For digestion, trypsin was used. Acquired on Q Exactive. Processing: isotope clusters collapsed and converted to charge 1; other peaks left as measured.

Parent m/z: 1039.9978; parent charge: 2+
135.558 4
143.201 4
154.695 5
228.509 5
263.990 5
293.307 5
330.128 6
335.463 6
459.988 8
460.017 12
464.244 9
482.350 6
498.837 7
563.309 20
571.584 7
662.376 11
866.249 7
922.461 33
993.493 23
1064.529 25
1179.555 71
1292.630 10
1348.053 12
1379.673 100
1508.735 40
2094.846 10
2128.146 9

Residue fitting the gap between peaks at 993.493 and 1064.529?
The difference is 71.036, which corresponds to alanine (A), residue mass 71.037.

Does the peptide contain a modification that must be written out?
No, nothing to report.

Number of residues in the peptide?
Residues: 19.

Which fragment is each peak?
330.13 is int EAE; 464.24 is y4; 563.31 is y5; 662.38 is y6; 922.46 is y8; 993.49 is y9; 1064.53 is y10; 1179.56 is y11; 1292.63 is y12; 1379.67 is y13

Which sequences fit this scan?
IEAEEQSLDAAEMVVTSTR
Match probability: 99%